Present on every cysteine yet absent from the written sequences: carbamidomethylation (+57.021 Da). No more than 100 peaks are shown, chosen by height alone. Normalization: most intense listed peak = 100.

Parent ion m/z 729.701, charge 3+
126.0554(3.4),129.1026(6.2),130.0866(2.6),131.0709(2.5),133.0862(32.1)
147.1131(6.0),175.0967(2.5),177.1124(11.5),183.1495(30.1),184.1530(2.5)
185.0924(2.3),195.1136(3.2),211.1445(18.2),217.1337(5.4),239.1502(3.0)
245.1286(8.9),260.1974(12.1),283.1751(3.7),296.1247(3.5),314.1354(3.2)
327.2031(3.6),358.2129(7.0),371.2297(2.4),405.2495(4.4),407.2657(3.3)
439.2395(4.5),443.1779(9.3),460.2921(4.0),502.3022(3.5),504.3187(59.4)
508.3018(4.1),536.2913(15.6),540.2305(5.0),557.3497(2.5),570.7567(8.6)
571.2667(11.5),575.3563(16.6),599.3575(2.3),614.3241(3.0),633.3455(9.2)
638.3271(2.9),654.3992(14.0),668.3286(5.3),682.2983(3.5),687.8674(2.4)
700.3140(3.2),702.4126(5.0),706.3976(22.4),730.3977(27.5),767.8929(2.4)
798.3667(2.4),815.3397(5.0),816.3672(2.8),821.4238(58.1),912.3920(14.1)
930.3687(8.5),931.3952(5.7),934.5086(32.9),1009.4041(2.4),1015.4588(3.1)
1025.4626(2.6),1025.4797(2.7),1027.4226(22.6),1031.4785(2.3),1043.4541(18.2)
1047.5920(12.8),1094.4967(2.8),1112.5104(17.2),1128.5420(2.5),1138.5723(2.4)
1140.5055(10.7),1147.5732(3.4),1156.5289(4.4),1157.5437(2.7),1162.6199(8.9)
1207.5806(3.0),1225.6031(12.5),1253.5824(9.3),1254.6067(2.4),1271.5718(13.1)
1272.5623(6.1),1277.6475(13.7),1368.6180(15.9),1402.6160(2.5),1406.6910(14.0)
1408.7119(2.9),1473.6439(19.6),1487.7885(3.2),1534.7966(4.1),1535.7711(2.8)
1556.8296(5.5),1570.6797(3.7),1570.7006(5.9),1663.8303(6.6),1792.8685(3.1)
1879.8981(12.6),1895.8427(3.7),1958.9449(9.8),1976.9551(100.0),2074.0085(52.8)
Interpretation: LPPSEEKEDDLLDMAPFLK (99%)
PTMs: none
Elemental formula: C98H155N21O33S
Calculated mass: 2186.0817 Da
Share of listed intensity explained: 62%
Bond coverage: 18 of 18
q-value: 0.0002
Source protein: Adrenodoxin-like protein, mitochondrial (LOC113505577, A0A7E5WUE0)
Species: Trichoplusia ni
Observed mass: 2186.081 Da
Order not fixed by the main ion series: none
Fragment matches: 129.1026 (y1-H2O), 130.0866 (y1-NH3), 147.1131 (y1), 183.1495 (a2), 184.1530 (a2 M+1), 185.0924 (internal PS), 195.1136 (internal PP), 211.1445 (b2), 217.1337 (internal PF-CO), 245.1286 (internal PF), 260.1974 (y2), 296.1247 (internal PSE-H2O), 314.1354 (internal PSE), 358.2129 (internal PFL), 407.2657 (y3), 443.1779 (internal PSEE), 504.3187 (y4), 540.2305 (internal PPSEE), 570.7567 (b10^2), 575.3563 (y5), 668.3286 (internal PPSEEK), 700.3140 (internal PSEEKE), 706.3976 (y6), 767.8929 (y13^2), 798.3667 (b14-NH3^2), 821.4238 (y7), 934.5086 (y8), 1025.4797 (b9), 1047.5920 (y9), 1112.5104 (a10), 1140.5055 (b10), 1162.6199 (y10), 1225.6031 (a11), 1253.5824 (b11), 1277.6475 (y11), 1406.6910 (y12), 1534.7966 (y13), 1663.8303 (y14), 1792.8685 (y15), 1879.8981 (y16), 1958.9449 (y17-H2O), 1976.9551 (y17), 2074.0085 (y18)

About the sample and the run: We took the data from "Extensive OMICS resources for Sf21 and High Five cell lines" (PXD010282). Species listed for the study: Spodoptera frugiperda and Trichoplusia ni. Recorded for this sample: strain: High Five; material: cells; extract: tryptic peptides, high pH reversed-phase prefractionated; method: MaxQuant Andromeda peak list, HCD FTMS. The proteins had been digested by trypsin. Fragments with a clear isotope pattern were recalculated as singly charged ions.